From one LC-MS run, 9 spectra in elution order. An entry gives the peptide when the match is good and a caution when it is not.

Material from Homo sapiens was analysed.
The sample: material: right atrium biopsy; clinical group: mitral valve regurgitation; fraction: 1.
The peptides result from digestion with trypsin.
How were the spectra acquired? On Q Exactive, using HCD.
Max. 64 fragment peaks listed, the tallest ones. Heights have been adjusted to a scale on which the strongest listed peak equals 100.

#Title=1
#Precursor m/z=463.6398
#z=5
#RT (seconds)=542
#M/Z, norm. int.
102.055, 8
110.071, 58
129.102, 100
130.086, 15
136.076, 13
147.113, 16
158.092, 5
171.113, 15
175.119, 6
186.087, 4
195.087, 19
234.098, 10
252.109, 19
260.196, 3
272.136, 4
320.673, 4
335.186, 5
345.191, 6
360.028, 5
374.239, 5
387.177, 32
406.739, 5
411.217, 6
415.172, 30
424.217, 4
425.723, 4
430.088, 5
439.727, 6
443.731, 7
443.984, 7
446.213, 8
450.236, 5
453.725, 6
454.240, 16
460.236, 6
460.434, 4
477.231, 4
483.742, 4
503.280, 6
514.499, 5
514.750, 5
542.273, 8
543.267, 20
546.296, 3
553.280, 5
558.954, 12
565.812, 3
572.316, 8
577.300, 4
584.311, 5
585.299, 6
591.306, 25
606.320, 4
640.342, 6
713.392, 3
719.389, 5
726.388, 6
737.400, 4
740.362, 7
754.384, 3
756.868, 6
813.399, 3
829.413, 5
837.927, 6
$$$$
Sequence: HGGYKPTD(-h2o)KHKTDLNHENLK
P(correct): 0.70
Alternatives: HGGYKPT(-h2o)DKHKTDLNHENLK (prob. 0.20)
Identified fragments for the leading candidate: 102.055 -> E immonium, 110.071 -> H immonium, 129.102 -> y1-H2O, 130.086 -> y1-NH3, 136.076 -> Y immonium, 147.113 -> y1, 195.087 -> b2, 234.098 -> b3-H2O, 252.109 -> b3, 260.196 -> y2, 272.136 -> b5²⁺, 320.673 -> y5²⁺, 374.239 -> y3, 387.177 -> a4, 411.217 -> b11³⁺, 415.172 -> b4, 424.217 -> KPTD(-h2o) internal, 425.723 -> y7-NH3²⁺, 450.236 -> y11³⁺, 460.236 -> precursor-NH3⁵⁺, 460.434 -> precursor-NH3⁵⁺ isotope, 483.742 -> b9²⁺, 503.280 -> y4, 542.273 -> y9²⁺, 543.267 -> b5, 558.954 -> b15³⁺, 591.306 -> y15³⁺, 606.320 -> y10²⁺, 640.342 -> y5, 754.384 -> y6, 829.413 -> b15-NH3²⁺, 837.927 -> b15²⁺

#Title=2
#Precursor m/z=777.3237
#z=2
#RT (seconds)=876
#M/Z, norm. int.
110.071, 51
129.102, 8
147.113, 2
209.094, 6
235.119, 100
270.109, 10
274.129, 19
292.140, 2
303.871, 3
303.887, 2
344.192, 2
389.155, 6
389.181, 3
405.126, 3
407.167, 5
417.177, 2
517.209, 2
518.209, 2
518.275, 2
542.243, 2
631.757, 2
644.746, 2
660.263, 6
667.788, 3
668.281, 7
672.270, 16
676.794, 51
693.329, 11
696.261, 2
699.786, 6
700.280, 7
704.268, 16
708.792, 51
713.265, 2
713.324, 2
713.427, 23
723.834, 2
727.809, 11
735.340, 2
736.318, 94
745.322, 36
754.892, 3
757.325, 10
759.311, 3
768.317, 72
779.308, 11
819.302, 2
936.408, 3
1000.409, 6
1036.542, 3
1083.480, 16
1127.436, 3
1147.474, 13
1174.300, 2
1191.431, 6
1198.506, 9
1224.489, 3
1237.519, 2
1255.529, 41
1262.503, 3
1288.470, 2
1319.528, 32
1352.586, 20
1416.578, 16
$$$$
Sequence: HPGDFGADAQGAM(ox)NK + a sodium ion in place of a proton (+21.982 Da) (site open)
P(correct): 0.90
Alternatives: none found
Identified fragments: 110.071 -> H immonium, 129.102 -> y1-H2O, 147.113 -> y1, 235.119 -> b2, 270.109 -> PGD internal, 274.129 -> b3-H2O, 292.140 -> b3, 344.192 -> y3-CH4SO, 389.155 -> b4-H2O, 407.167 -> b4, 417.177 -> PGDF internal, 631.757 -> y12²⁺, 660.263 -> y13²⁺, 676.794 -> y14-CH4SO²⁺, 699.786 -> y14-H2O²⁺, 700.280 -> y14-NH3²⁺, 704.268 -> b14²⁺, 708.792 -> y14²⁺, 735.340 -> y7, 745.322 -> precursor-CH4SO²⁺, 768.317 -> precursor-H2O²⁺, 819.302 -> b8, 936.408 -> y10-CH4SO, 1000.409 -> y10, 1083.480 -> y11-CH4SO, 1147.474 -> y11, 1198.506 -> y12-CH4SO, 1255.529 -> y13-CH4SO, 1262.503 -> y12, 1319.528 -> y13, 1352.586 -> y14-CH4SO, 1416.578 -> y14

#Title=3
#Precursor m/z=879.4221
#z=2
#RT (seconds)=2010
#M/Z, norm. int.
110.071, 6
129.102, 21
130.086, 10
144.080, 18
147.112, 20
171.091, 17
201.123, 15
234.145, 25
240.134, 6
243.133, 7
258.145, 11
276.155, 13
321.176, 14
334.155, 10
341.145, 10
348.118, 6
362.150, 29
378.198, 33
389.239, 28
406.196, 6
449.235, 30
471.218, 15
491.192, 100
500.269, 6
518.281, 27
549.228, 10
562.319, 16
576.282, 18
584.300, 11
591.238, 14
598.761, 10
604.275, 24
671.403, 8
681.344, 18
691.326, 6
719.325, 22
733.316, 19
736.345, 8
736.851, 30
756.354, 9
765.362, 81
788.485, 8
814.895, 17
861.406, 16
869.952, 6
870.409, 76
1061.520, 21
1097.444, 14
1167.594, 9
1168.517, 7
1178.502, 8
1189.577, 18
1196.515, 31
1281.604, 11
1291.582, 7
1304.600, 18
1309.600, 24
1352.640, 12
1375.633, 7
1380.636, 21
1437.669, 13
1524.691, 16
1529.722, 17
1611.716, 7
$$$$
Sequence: EVGPADQGSYAVIAGSSK plus a sodium ion in place of a proton (+21.982 Da), site not determined
P(correct): 0.90
Alternatives: none found
Identified fragments: 129.102 -> y1-H2O, 130.086 -> y1-NH3, 147.112 -> y1, 201.123 -> a2, 234.145 -> y2, 258.145 -> a3, 321.176 -> y3, 378.198 -> y4, 449.235 -> y5, 562.319 -> y6, 584.300 -> y12²⁺, 591.238 -> b6, 736.851 -> y15²⁺, 756.354 -> y16-H2O²⁺, 765.362 -> y16²⁺, 814.895 -> y17²⁺, 870.409 -> precursor-H2O²⁺, 1097.444 -> b11, 1167.594 -> y12, 1168.517 -> a12, 1178.502 -> b12-H2O, 1196.515 -> b12, 1281.604 -> a13, 1291.582 -> b13-H2O, 1304.600 -> y13, 1309.600 -> b13, 1352.640 -> a14, 1375.633 -> y14, 1380.636 -> b14, 1437.669 -> b15, 1524.691 -> b16, 1529.722 -> y16, 1611.716 -> b17

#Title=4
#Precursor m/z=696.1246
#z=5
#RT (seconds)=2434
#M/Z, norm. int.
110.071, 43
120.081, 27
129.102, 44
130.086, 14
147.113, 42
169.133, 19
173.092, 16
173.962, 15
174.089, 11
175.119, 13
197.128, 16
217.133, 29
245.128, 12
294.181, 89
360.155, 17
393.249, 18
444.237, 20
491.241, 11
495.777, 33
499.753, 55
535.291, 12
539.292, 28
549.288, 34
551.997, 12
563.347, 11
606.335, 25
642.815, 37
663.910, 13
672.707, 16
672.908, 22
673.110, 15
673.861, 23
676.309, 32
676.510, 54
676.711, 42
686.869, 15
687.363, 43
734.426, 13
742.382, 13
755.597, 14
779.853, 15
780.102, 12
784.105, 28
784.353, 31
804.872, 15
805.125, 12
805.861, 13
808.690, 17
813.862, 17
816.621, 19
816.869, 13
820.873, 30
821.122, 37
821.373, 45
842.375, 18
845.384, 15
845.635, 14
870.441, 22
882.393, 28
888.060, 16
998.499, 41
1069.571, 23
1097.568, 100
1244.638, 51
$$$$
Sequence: VPFDAATLHTSTAMAAQHGM(ox)DDDGTGQKQIW(kyn)R
P(correct): 0.35
Alternatives: none found
Identified fragments: 110.071 -> H immonium, 120.081 -> F immonium, 169.133 -> a2, 175.119 -> y1, 197.128 -> b2, 539.292 -> y9²⁺, 606.335 -> y4, 676.309 -> y31⁵⁺, 676.510 -> y31⁵⁺ isotope, 676.711 -> y31⁵⁺ 2nd isotope, 734.426 -> y5, 808.690 -> y22³⁺, 813.862 -> y14²⁺, 842.375 -> y23³⁺, 882.393 -> y15²⁺, 888.060 -> y24³⁺

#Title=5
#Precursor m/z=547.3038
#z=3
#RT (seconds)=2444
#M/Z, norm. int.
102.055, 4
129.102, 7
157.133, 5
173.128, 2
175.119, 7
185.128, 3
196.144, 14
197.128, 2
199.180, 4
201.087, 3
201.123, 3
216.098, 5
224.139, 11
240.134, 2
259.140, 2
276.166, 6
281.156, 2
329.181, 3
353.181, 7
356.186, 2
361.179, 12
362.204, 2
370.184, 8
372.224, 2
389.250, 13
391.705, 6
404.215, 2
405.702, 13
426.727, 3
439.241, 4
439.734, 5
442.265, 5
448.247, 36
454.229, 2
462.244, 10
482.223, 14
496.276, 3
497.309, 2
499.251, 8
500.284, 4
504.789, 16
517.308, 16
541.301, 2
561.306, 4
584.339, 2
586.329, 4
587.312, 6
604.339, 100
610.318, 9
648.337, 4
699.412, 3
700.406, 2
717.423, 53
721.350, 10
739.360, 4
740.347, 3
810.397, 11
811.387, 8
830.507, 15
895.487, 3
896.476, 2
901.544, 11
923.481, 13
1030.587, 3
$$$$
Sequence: QLE(-h2o)EKEALISQLTR
P(correct): 0.50
Alternatives: QLEE(-h2o)KEALISQLTR (prob. 0.30)
Identified fragments for the leading candidate: 102.055 -> E immonium, 157.133 -> AL-CO internal, 173.128 -> IS-CO internal, 175.119 -> y1, 185.128 -> AL internal, 201.087 -> EA internal, 201.123 -> IS internal, 216.098 -> SQ internal, 224.139 -> b2-H2O, 259.140 -> y2-NH3, 276.166 -> y2, 329.181 -> KEA internal, 353.181 -> b3, 361.179 -> b6-H2O²⁺, 370.184 -> b6²⁺, 372.224 -> y3-NH3, 389.250 -> y3, 405.702 -> b7²⁺, 442.265 -> KEAL internal, 454.229 -> a4, 462.244 -> b8²⁺, 482.223 -> b4, 500.284 -> y4-NH3, 517.308 -> y4, 541.301 -> precursor-H2O³⁺, 586.329 -> y5-H2O, 587.312 -> y5-NH3, 604.339 -> y5, 610.318 -> b5, 699.412 -> y6-H2O, 717.423 -> y6, 721.350 -> b6-H2O, 739.360 -> b6, 810.397 -> b7, 830.507 -> y7, 895.487 -> a8, 901.544 -> y8, 923.481 -> b8, 1030.587 -> y9

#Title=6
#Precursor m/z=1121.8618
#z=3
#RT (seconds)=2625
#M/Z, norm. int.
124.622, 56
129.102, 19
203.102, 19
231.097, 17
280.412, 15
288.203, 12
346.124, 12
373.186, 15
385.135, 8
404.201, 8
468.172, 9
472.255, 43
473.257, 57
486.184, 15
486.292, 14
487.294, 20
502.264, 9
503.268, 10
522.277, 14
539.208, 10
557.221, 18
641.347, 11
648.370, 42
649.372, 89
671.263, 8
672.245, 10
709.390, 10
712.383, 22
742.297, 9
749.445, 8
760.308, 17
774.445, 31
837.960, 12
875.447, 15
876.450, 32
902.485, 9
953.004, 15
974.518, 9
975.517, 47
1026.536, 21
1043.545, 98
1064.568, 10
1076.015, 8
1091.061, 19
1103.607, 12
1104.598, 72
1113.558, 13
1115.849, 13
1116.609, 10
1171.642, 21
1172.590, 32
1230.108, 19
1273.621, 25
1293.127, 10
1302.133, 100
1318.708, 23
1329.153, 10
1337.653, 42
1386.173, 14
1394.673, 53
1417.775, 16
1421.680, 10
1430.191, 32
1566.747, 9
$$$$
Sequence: TEDGTANAGSDYEFTEGTVVFKPGDTQKEIR as its M+1 isotope
P(correct): 0.99
Alternatives: none found
Identified fragments: 203.102 -> a2, 231.097 -> b2, 288.203 -> y2, 346.124 -> b3, 385.135 -> b4-H2O, 486.184 -> b5-H2O, 522.277 -> y9²⁺, 557.221 -> b6-H2O, 671.263 -> b7-H2O, 672.245 -> b7-NH3, 709.390 -> y12²⁺, 742.297 -> b8-H2O, 760.308 -> b8, 774.445 -> y6, 837.960 -> y15²⁺, 902.485 -> y16²⁺, 953.004 -> y17²⁺, 1026.536 -> y18²⁺, 1043.545 -> y9, 1091.061 -> y19²⁺, 1115.849 -> precursor-NH3³⁺, 1171.642 -> y10, 1172.590 -> y20²⁺, 1230.108 -> y21²⁺, 1273.621 -> y22²⁺, 1293.127 -> y23-H2O²⁺, 1302.133 -> y23²⁺, 1318.708 -> y11, 1337.653 -> y24²⁺, 1394.673 -> y25²⁺, 1417.775 -> y12, 1421.680 -> y26-NH3²⁺, 1430.191 -> y26²⁺, 1566.747 -> y29²⁺

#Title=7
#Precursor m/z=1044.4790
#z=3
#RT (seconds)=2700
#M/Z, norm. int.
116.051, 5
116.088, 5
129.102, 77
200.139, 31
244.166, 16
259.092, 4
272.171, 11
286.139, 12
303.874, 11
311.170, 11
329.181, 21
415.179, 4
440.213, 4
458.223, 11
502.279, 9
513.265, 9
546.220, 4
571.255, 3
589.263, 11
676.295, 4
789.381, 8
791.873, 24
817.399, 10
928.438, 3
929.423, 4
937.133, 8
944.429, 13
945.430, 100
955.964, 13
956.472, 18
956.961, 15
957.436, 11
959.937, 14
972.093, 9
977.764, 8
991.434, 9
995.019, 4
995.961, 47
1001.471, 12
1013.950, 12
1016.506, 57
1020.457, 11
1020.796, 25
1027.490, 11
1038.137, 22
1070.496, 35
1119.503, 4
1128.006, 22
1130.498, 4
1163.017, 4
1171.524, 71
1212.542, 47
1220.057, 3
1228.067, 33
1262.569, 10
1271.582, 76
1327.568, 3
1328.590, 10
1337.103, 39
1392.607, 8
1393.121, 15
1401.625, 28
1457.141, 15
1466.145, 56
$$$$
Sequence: AKEEMSLSDLNSQDRVDHEEWEMVPR as its M+1 isotope
P(correct): 0.99
Alternatives: none found
Identified fragments: 200.139 -> b2, 259.092 -> EE internal, 272.171 -> y2, 311.170 -> b3-H2O, 329.181 -> b3, 440.213 -> b4-H2O, 458.223 -> b4, 502.279 -> y4, 571.255 -> b5-H2O, 589.263 -> b5, 676.295 -> b6, 789.381 -> b7, 791.873 -> y12²⁺, 817.399 -> y6, 928.438 -> y7-H2O, 929.423 -> y7-NH3, 959.937 -> b17²⁺, 977.764 -> y24³⁺, 991.434 -> b9, 1013.950 -> y16²⁺, 1020.457 -> y25³⁺, 1020.796 -> y25³⁺ isotope, 1038.137 -> precursor-H2O³⁺, 1070.496 -> y17²⁺, 1119.503 -> y18-NH3²⁺, 1128.006 -> y18²⁺, 1163.017 -> y19-NH3²⁺, 1171.524 -> y19²⁺, 1212.542 -> y9, 1228.067 -> y20²⁺, 1262.569 -> y21-H2O²⁺, 1271.582 -> y21²⁺, 1327.568 -> y10, 1328.590 -> y22-NH3²⁺, 1337.103 -> y22²⁺, 1392.607 -> y23-H2O²⁺, 1393.121 -> y23-NH3²⁺, 1401.625 -> y23²⁺, 1457.141 -> y24-H2O²⁺, 1466.145 -> y24²⁺

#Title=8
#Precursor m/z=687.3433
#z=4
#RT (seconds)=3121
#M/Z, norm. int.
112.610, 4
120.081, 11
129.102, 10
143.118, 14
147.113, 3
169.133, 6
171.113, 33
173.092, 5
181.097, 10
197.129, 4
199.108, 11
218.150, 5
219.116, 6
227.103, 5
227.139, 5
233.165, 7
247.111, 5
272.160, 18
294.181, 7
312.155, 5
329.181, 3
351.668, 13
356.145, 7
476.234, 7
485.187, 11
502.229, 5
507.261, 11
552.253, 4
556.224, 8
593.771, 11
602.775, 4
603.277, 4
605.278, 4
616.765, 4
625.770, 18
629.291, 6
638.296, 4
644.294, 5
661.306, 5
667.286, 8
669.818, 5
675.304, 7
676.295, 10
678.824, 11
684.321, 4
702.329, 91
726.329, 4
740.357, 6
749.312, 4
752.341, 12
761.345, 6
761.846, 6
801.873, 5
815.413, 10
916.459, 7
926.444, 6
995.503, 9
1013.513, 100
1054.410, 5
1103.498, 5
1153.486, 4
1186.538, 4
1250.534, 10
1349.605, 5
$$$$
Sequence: VATPVDW(kyn)KDGDSVM(ox)VLPTIPEEEAK
P(correct): 0.75
Alternatives: none found
Identified fragments: 129.102 -> y1-H2O, 143.118 -> a2, 147.113 -> y1, 169.133 -> PV-CO internal, 171.113 -> b2, 173.092 -> AT internal, 181.097 -> TP-H2O internal, 197.129 -> PV internal, 199.108 -> TP internal, 218.150 -> y2, 219.116 -> VM(ox)-CO internal, 227.103 -> PE internal, 247.111 -> VM(ox) internal, 272.160 -> b3, 312.155 -> PVD internal, 329.181 -> y3-H2O, 351.668 -> y6²⁺, 356.145 -> PEE internal, 476.234 -> y4, 485.187 -> PEEE internal, 502.229 -> PVDW(kyn) internal, 507.261 -> y9²⁺, 556.224 -> PEEEA internal, 605.278 -> y5, 629.291 -> b12-H2O²⁺, 638.296 -> b12²⁺, 678.824 -> b13-H2O²⁺, 684.321 -> y6-H2O, 702.329 -> y6, 752.341 -> b14-H2O²⁺, 761.345 -> b14²⁺, 761.846 -> b14²⁺ isotope, 801.873 -> b15-H2O²⁺, 815.413 -> y7, 916.459 -> y8, 995.503 -> y9-H2O, 1013.513 -> y9

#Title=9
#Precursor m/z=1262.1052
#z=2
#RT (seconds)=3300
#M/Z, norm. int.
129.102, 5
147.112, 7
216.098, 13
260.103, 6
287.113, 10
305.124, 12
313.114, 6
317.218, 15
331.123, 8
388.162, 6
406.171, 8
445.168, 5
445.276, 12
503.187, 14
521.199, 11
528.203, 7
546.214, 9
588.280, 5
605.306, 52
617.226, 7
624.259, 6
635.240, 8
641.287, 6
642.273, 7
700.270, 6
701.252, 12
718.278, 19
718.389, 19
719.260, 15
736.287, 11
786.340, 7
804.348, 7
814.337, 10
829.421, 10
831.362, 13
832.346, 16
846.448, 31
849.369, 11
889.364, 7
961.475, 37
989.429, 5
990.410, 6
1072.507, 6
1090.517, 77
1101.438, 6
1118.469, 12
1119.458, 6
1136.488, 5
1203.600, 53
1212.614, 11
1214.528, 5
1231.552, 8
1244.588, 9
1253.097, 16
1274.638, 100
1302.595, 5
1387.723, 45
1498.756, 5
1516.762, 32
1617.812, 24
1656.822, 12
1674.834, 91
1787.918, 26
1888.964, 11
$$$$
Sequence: W(kyn)NTDNTLGTEIAIEDQIC(cam)QGLK
P(correct): 0.85
Alternatives: none found
Identified fragments: 129.102 -> y1-H2O, 147.112 -> y1, 216.098 -> NT internal, 287.113 -> b2-H2O, 305.124 -> b2, 313.114 -> NTD-H2O internal, 317.218 -> y3, 331.123 -> NTD internal, 388.162 -> b3-H2O, 406.171 -> b3, 445.168 -> NTDN internal, 445.276 -> y4, 503.187 -> b4-H2O, 521.199 -> b4, 588.280 -> y5-NH3, 605.306 -> y5, 617.226 -> b5-H2O, 635.240 -> b5, 718.278 -> b6-H2O, 718.389 -> y6, 719.260 -> b6-NH3, 736.287 -> b6, 829.421 -> y7-NH3, 831.362 -> b7-H2O, 832.346 -> b7-NH3, 846.448 -> y7, 849.369 -> b7, 889.364 -> b8-NH3, 961.475 -> y8, 989.429 -> b9-H2O, 990.410 -> b9-NH3, 1072.507 -> y9-H2O, 1090.517 -> y9, 1118.469 -> b10-H2O, 1119.458 -> b10-NH3, 1136.488 -> b10, 1203.600 -> y10, 1231.552 -> b11-H2O, 1253.097 -> precursor-H2O²⁺, 1274.638 -> y11, 1302.595 -> b12-H2O, 1387.723 -> y12, 1498.756 -> y13-H2O, 1516.762 -> y13, 1617.812 -> y14, 1656.822 -> y15-H2O, 1674.834 -> y15, 1787.918 -> y16, 1888.964 -> y17